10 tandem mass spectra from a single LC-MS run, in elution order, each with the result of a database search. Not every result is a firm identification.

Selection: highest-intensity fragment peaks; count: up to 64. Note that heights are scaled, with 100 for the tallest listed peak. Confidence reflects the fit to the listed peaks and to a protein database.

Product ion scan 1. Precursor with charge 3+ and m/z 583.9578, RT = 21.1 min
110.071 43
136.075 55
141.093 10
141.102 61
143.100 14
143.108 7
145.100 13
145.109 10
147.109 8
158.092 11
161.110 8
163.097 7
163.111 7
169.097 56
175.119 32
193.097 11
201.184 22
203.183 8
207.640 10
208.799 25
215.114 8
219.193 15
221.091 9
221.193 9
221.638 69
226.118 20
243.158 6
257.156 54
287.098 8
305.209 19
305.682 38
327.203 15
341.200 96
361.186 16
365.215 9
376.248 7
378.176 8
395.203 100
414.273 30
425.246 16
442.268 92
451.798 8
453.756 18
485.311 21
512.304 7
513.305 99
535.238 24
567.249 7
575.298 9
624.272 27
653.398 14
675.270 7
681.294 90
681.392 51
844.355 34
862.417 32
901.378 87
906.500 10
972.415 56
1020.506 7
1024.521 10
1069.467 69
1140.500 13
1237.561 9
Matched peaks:
ion	m/z
y3	395.20
b2	513.31
b4^2+	341.20
b1	442.27
y7	681.29
y9	901.38
b1^2+	221.64
y11	1069.47
internal AP-CO	141.10
internal AP	169.10
y10	972.42
imm. Y	136.08
b2^2+	257.16
b4	681.39
imm. H	110.07
b3^2+	305.68
y8	844.36
y1	175.12
a1	414.27
y6	624.27
y11^2+	535.24
a2	485.31
internal PAG	226.12
tag ion	305.21
b7^2+	453.76
b6^2+	425.25
a4	653.40
y12	1140.50
internal GY-CO	193.10
y1-NH3	158.09
b7	906.50
y13	1237.56
internal GY	221.09
y2-NH3	215.11
internal GGGD	287.10
y3-NH3	378.18
y5	567.25
Best candidate: (+304.21)-HAPAPAGYGGGDYGR
Conf.: confident, 99%
Alternatives: none in contention
Calculated mass: 1748.8537 Da
Precursor mass error: -1.2 ppm
Matched intensity: 83%
Residues the ladder does not order: G11-D12, Y13-G14

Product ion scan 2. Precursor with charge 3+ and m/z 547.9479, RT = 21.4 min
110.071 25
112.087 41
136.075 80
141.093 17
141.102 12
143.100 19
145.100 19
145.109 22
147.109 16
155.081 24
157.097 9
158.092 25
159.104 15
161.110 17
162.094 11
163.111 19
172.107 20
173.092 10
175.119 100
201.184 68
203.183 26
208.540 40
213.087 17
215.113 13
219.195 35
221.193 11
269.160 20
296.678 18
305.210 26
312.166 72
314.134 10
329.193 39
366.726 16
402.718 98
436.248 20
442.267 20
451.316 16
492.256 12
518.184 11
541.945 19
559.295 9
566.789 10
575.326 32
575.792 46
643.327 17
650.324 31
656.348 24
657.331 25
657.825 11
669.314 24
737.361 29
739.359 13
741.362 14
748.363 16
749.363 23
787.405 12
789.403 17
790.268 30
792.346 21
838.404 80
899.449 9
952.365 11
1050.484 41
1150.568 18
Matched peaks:
ion	m/z
y1	175.12
b4^2+	402.72
imm. Y	136.08
y8	838.40
y3-NH3	312.17
b8^2+	575.79
imm. R-NH3	112.09
y10	1050.48
y3	329.19
b2-NH3	575.33
y6	650.32
y7	737.36
tag ion	305.21
b9^2+	657.33
y1-NH3	158.09
internal PG	155.08
b1	436.25
p-H2O^3+	541.95
b2^2+	296.68
b8	1150.57
internal PD	213.09
y2-NH3	215.11
b4-NH3	787.41
y4	492.26
b8-H2O^2+	566.79
internal PDT	314.13
Best candidate: (+304.21)-MRPDTSTGYPGR
Conf.: confident, 99%
Alternatives: none in contention
Calculated mass: 1640.8247 Da
Precursor mass error: -1.7 ppm
Matched intensity: 56%
Residues the ladder does not order: P3-D4, T7-G8, P10-G11

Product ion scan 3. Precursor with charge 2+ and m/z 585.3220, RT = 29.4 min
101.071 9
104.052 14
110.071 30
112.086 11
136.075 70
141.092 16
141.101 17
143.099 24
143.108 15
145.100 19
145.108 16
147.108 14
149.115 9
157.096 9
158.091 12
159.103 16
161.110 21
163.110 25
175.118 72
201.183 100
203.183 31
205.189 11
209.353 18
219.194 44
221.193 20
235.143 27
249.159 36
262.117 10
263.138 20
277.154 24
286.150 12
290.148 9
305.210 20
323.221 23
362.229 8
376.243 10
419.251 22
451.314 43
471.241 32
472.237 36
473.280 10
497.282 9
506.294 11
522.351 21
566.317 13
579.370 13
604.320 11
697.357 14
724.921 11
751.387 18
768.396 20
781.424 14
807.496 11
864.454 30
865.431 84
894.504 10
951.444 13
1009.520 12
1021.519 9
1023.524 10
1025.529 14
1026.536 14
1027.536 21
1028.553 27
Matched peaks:
ion	m/z
y1	175.12
b1	419.25
tag ion	305.21
b4	768.40
y6	751.39
b3	697.36
imm. M	104.05
b2	566.32
y2-NH3	286.15
y1-NH3	158.09
imm. R-NH3	112.09
y5	604.32
y4	473.28
imm. Q	101.07
Best candidate: (+304.21)-NFMAVQR
Conf.: confident, 99%
Alternatives: none in contention
Calculated mass: 1168.6330 Da
Precursor mass error: -3.0 ppm
Matched intensity: 18%
Residues the ladder does not order: V5-Q6

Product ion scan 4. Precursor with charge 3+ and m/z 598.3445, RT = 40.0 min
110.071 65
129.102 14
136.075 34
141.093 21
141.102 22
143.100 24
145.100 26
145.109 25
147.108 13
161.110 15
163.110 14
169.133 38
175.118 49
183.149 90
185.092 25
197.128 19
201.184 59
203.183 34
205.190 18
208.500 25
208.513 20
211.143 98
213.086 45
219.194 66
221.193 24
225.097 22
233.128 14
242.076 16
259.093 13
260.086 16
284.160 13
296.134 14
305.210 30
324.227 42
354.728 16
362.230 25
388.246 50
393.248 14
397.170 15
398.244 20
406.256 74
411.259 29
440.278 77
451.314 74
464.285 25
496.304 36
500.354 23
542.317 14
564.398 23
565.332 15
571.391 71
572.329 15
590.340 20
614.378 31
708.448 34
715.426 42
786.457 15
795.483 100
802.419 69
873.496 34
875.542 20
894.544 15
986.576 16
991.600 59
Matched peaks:
ion	m/z
y7	795.48
b1	406.26
y5	571.39
b5	802.42
imm. H	110.07
y9	991.60
y1	175.12
y9^2+	496.30
y6	708.45
tag ion	305.21
y4	500.35
y7^2+	398.24
b3	590.34
y6^2+	354.73
internal PSPD	397.17
b3-H2O	572.33
y8	894.54
internal SHA	296.13
internal PVS	284.16
Best candidate: (+304.21)-TPSPDPVSHAVLLR
Conf.: confident, 99%
Alternatives: none in contention
Calculated mass: 1792.0150 Da
Precursor mass error: -1.8 ppm
Matched intensity: 35%
Residues the ladder does not order: P2-S3, P4-D5, V11-L13

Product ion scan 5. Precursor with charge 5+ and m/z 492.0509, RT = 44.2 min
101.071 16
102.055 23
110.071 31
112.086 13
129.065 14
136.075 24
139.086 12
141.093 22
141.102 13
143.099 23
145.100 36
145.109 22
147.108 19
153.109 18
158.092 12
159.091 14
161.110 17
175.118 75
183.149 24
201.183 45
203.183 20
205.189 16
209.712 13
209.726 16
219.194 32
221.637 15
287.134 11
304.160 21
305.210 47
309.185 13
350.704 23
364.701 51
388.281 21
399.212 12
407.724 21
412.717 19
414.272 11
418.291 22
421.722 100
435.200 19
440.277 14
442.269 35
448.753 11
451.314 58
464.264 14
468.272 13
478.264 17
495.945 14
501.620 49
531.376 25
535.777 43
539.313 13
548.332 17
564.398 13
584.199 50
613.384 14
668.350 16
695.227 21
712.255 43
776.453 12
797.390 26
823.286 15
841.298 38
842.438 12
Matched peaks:
ion	m/z
b5^2+	421.72
y1	175.12
b4^2+	364.70
y4	584.20
b8^3+	501.62
tag ion	305.21
b7^2+	535.78
y5	712.26
y6	841.30
b1	442.27
imm. H	110.07
imm. E	102.06
y5-NH3	695.23
y2	304.16
b5-H2O^2+	412.72
y3	435.20
internal DK(+304.21)	548.33
b6^2+	478.26
imm. Q	101.07
y6-H2O	823.29
b1^2+	221.64
imm. R-NH3	112.09
b9^3+	539.31
b5	842.44
y1-NH3	158.09
a1	414.27
y2-NH3	287.13
Best candidate: (+304.21)-HTGQNIDK(+304.21)IEQC(+45.99)MER
Conf.: confident, 99%
Alternatives: none in contention
Calculated mass: 2455.2231 Da
Precursor mass error: -2.0 ppm
Matched intensity: 52%
Residues the ladder does not order: T2-Q4

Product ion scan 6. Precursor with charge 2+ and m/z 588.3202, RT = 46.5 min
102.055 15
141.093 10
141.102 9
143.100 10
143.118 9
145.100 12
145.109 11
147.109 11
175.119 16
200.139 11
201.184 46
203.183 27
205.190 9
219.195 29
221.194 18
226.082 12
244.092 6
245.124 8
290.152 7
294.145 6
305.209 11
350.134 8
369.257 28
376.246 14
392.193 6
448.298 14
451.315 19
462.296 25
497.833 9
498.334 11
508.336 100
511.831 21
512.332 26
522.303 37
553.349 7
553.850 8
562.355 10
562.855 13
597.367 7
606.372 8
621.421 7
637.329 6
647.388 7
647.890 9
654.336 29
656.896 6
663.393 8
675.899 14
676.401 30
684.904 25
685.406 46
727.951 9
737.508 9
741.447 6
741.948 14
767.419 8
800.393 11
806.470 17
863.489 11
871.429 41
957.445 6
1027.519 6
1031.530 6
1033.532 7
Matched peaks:
ion	m/z
y4	522.30
b3	654.34
y1	175.12
b1	376.25
y6	800.39
b4	767.42
y2-NH3	245.12
y5	637.33
y3-NH3	392.19
Best candidate: (+304.21)-AYDIFSR
Conf.: probable, 90%
Alternatives: none in contention
Calculated mass: 1174.6289 Da
Precursor mass error: -2.6 ppm
Matched intensity: 13%
Residues the ladder does not order: F5-S6

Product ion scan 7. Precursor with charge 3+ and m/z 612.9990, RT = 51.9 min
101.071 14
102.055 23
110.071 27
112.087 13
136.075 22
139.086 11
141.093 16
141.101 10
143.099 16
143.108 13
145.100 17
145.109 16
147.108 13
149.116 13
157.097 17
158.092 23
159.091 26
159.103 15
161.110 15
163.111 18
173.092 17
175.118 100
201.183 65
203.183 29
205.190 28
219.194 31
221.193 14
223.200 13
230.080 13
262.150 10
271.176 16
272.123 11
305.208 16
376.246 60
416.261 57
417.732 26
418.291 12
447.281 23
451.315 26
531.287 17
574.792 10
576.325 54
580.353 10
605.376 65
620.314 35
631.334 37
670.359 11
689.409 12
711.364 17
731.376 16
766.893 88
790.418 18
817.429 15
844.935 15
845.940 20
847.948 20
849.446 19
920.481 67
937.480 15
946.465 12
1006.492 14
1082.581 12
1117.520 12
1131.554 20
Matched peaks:
ion	m/z
y1	175.12
b11-NH3^2+	766.89
b1	376.25
y3	416.26
b3	576.33
y10^2+	631.33
y6^2+	417.73
imm. E	102.06
y1-NH3	158.09
b2	447.28
y9-NH3	1131.55
b10^2+	711.36
y4	531.29
y12^2+	731.38
y2-NH3	271.18
y6-NH3	817.43
imm. Q	101.07
imm. R-NH3	112.09
y7-NH3	946.47
b4	689.41
y5-NH3	670.36
y9^2+	574.79
Best candidate: (+304.21)-AAELGQEFRDQLR
Conf.: confident, 99%
Alternatives: none in contention
Calculated mass: 1835.9797 Da
Precursor mass error: -2.4 ppm
Matched intensity: 43%
Residues the ladder does not order: G5-E7, F8-R9, Q11-L12

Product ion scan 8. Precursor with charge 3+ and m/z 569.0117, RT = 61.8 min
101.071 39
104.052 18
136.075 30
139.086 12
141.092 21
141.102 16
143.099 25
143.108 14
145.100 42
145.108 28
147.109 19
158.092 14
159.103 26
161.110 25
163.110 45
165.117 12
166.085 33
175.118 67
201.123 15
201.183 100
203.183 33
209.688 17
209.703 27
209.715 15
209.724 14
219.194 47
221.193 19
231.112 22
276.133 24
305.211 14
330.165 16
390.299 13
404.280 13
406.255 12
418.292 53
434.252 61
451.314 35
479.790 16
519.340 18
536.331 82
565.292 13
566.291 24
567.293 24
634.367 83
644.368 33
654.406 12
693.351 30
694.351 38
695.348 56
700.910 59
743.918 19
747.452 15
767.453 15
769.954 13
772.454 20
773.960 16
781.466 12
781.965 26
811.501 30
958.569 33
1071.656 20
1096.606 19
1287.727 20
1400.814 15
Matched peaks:
ion	m/z
b3	634.37
y6^2+	536.33
y1	175.12
b1	418.29
y8^2+	644.37
y5	958.57
y4	811.50
y6	1071.66
y8	1287.73
b2	519.34
internal TDI	330.17
y5^2+	479.79
b4	747.45
tag ion	305.21
y1-NH3	158.09
a1	390.30
y4^2+	406.26
Best candidate: (+304.21)-ITDIFGFK(+304.21)R
Conf.: possible, 50%
Alternatives: (+304.21)-LTDIFGFK(+304.21)R (possible, 50%)
Leucine and isoleucine cannot be told apart here.

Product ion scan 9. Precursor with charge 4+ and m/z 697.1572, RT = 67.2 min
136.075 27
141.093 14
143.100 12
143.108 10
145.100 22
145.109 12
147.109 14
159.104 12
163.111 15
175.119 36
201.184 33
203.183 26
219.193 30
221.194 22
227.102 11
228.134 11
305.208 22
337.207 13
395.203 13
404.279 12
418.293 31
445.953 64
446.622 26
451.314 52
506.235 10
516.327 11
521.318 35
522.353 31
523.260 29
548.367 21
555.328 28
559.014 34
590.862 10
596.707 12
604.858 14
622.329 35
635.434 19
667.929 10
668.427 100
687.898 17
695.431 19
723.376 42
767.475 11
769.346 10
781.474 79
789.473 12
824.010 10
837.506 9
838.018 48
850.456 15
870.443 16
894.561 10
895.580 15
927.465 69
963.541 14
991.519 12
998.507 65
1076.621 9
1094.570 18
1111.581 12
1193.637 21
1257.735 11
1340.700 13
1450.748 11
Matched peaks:
ion	m/z
b6^2+	668.43
b8^2+	781.47
y8	927.47
y9	998.51
b6^3+	445.95
b9^2+	838.02
y6	723.38
y1	175.12
b8^3+	521.32
y5	622.33
b9^3+	559.01
b1	418.29
y4	523.26
imm. Y	136.08
y10-NH3	1094.57
y7	870.44
y3	395.20
y10	1111.58
b10^3+	596.71
internal PE	227.10
y13	1450.75
internal VQ	228.13
b10^2+	894.56
y4-NH3	506.24
Best candidate: (+304.21)-IK(+304.21)TRLDPELIAGFTVQYGR
Conf.: confident, 99%
Alternatives: none in contention
Calculated mass: 2784.6112 Da
Precursor mass error: -4.1 ppm
Matched intensity: 54%
Residues the ladder does not order: K2-D6, P7-E8, Y17-G18

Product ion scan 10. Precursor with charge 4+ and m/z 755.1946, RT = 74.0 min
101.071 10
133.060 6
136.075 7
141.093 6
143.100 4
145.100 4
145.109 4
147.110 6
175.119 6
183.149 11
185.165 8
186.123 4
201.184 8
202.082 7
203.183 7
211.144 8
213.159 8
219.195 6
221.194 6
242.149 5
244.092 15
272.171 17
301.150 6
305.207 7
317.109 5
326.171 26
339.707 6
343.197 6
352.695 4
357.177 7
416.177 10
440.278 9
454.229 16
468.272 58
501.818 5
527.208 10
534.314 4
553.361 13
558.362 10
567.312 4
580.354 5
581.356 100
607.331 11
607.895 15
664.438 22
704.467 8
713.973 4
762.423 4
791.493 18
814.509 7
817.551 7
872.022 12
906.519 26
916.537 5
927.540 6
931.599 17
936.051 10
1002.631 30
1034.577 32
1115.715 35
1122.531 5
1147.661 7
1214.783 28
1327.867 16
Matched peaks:
ion	m/z
b2	581.36
b1	468.27
y7	1115.72
b6	1034.58
y6	1002.63
y8	1214.78
b5	906.52
internal PLD	326.17
y9^2+	664.44
b4	791.49
y5	931.60
y2	272.17
y9	1327.87
internal PLDQ	454.23
internal DQ	244.09
y8^2+	607.90
a2	553.36
y13^2+	872.02
internal LP-CO	183.15
internal DSNV	416.18
imm. Q	101.07
y7^2+	558.36
y14^2+	936.05
a1	440.28
internal VI	213.16
y3	704.47
internal VI-CO	185.17
internal LP	211.14
internal SN	202.08
y12^2+	814.51
b7	1147.66
internal LDQ	357.18
imm. Y	136.08
y4	817.55
internal SNV	301.15
y14-NH3^2+	927.54
y1	175.12
internal DSN	317.11
internal QL	242.15
y6^2+	501.82
internal PLDQL	567.31
y10^2+	713.97
Best candidate: (+304.21)-YLPLDQLQDSNVIVLANLK(+304.21)PR
Conf.: confident, 99%
Alternatives: none in contention
Calculated mass: 3016.7535 Da
Precursor mass error: -1.4 ppm
Matched intensity: 84%
Residues the ladder does not order: P3-L4, S10-N11

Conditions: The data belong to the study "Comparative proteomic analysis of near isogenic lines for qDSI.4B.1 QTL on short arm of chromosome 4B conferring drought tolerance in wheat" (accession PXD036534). Taxonomy: Triticum aestivum. Near-isogenic wheat lines differing at the drought tolerance QTL qDSI.4B.1 on chromosome 4BS (tolerant versus susceptible isolines) were grown under well-watered or drought stress conditions, and flag leaves were sampled 7 days after anthesis. Leaf proteomes were compared by iTRAQ 8-plex labelling to find proteins behind the tolerance, with three biological replicates. Proteins were digested with trypsin. What were the spectra measured on? Q Exactive HF.